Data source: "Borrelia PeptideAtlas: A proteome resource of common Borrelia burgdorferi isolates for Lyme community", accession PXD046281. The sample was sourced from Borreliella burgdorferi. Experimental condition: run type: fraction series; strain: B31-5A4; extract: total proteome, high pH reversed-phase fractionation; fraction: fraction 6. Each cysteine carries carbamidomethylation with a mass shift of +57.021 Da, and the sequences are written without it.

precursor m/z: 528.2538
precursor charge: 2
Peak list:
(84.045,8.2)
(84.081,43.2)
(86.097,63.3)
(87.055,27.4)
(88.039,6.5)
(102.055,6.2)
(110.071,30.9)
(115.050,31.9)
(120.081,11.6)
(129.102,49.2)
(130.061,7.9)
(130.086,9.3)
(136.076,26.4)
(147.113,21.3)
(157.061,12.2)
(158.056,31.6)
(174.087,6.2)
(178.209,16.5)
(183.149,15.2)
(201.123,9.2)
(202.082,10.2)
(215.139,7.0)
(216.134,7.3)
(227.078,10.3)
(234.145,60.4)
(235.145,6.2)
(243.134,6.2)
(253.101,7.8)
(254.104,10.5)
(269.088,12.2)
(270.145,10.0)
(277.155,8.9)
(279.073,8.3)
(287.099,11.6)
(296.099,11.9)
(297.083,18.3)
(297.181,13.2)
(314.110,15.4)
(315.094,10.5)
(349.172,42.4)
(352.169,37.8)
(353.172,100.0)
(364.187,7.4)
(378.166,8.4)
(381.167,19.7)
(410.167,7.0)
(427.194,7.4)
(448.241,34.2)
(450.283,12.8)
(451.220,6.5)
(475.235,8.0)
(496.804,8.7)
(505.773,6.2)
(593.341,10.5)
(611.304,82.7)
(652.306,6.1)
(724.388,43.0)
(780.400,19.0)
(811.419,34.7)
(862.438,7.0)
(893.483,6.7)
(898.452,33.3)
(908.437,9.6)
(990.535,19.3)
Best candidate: (+42.01)-NSSLYVDSK at M+1 - moderate, 70% / (+42.01)-N(+0.98)SSLYVDSK - very weak, 20%
What each peak is for the leading candidate: Imm-K-NH3 at 84.08, Imm-L/I at 86.10, Imm-N at 87.06, Imm-D at 88.04, y1-H2O at 129.10, y1-NH3 at 130.09, Imm-Y at 136.08, y1 at 147.11, b1 at 157.06, y2-H2O at 216.13, y2 at 234.15, y2 M+1 at 235.15, y3 at 349.17, int SLY at 364.19, int YVD at 378.17, y4 at 448.24, int SSLY at 451.22, y5 at 611.30, y6 at 724.39, y7 at 811.42, y8 at 898.45